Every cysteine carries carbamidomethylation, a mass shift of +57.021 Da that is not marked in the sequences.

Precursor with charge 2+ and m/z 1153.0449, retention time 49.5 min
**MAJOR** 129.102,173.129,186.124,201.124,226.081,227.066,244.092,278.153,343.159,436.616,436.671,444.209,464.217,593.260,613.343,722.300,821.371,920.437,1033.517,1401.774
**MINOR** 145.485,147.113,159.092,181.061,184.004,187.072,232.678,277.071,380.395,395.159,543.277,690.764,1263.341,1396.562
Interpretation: SLQDVGGDANWQLVVEEGEMK as its M+1 isotope
Match confidence: 90%
Modifications: none
Molecular formula: C98H154N26O36S
Bond coverage: 11 of 20
From protein: Ceramide transfer protein (CERT1, Q9Y5P4)
Organism: Homo sapiens
Peak labels: 129.102 is y_1-H2O; 147.113 is y_1; 159.092 is imm(W); 173.129 is a_2; 187.072 is internal DA; 201.124 is b_2; 244.092 is internal QD; 278.153 is y_2; 343.159 is internal QDV; 444.209 is b_4; 464.217 is y_4; 543.277 is b_5; 593.260 is y_5; 722.300 is y_6; 821.371 is y_7; 920.437 is y_8; 1033.517 is y_9

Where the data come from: The sample is from Homo sapiens. Peptide fragmentation: HCD.